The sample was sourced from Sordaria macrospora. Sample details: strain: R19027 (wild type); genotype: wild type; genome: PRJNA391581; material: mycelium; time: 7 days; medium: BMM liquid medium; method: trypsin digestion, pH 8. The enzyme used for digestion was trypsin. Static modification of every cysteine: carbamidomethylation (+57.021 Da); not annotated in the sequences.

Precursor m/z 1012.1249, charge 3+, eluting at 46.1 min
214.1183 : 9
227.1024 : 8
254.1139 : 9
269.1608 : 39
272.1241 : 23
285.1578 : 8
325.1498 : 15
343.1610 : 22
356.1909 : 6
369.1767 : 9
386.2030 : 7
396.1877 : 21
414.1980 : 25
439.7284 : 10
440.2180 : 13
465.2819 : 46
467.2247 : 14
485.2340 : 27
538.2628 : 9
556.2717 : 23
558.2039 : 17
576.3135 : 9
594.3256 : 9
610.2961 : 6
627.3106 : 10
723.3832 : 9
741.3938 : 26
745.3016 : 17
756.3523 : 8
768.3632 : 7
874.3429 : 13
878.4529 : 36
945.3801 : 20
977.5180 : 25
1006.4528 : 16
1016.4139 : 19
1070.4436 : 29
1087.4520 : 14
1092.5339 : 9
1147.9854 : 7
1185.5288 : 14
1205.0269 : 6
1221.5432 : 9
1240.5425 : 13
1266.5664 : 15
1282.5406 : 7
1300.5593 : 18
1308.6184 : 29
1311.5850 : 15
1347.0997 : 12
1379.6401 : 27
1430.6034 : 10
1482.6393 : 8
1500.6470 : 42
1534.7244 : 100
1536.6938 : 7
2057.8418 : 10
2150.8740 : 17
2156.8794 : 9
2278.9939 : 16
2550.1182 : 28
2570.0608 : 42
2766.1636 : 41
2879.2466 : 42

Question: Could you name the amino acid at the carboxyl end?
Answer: H, histidine.

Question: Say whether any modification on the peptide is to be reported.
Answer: Modifications to report: none.

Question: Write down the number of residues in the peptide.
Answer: 29 amino acid residues.

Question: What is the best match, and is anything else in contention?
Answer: EAAAAAAAEKGEDDEAPESEDVHFEPVIH 0.99

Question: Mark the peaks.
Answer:
ion	m/z
y13	1534.7244
y4	465.2819
b25	2570.0608
b28	2879.2466
b16	1500.6470
b27	2766.1636
y2	269.1608
y7	878.4529
b22-NH3^2	1070.4436
y11	1308.6184
y23	2550.1182
b6	485.2340
y6	741.3938
b5	414.1980
y8	977.5180
b3	272.1241
b7	556.2717
b4	343.1610
b5-H2O	396.1877
b14	1300.5593
y19	2150.8740
int(PESED)	558.2039
y20	2278.9939
precursor-NH3^3	1006.4528
b4-H2O	325.1498
y23-H2O^2	1266.5664
b13	1185.5288
b6-H2O	467.2247
b8	627.3106
b21	2057.8418
y7^2	439.7284
b7-H2O	538.2628
y5-H2O	576.3135
y5	594.3256
y9	1092.5339
y6-H2O	723.3832
int(AAA)	214.1183
b3-H2O	254.1139
b22	2156.8794
int(AAAA)	285.1578
int(PE)	227.1024
b9	756.3523
b16-H2O	1482.6393
b14-H2O	1282.5406
a5	386.2030

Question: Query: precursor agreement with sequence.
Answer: Error +1.7 ppm vs. calculated m/z 1012.1231.